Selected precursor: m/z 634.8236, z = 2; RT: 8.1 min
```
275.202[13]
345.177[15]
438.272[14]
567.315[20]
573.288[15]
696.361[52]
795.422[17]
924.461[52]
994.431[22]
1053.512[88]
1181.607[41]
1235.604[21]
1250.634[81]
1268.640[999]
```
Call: SKEEVEEYKK (confidence 99%)
Modifications: none; Calculated mass: 1267.6296 Da; Mass error: +2.4 ppm; Matched intensity: 92%; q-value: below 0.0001; From protein: Pyruvate dehydrogenase E1 component subunit alpha (pdhA, A0A1M5GET3); Taxon: Flavobacterium johnsoniae; Neutral mass: 1267.633 Da
Ions assigned: 345.177 -> b3 | 438.272 -> y3 | 567.315 -> y4 | 573.288 -> b5 | 696.361 -> y5 | 795.422 -> y6 | 924.461 -> y7 | 994.431 -> b8 | 1053.512 -> y8 | 1181.607 -> y9 | 1268.640 -> precursor

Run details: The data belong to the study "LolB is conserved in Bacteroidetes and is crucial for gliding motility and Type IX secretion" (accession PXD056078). In terms of species, the sample is from Flavobacterium johnsoniae. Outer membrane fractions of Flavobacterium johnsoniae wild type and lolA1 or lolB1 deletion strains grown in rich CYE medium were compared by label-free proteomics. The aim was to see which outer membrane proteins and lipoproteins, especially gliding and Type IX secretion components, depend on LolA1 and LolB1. Digested with trypsin. The instrument used was timsTOF Pro.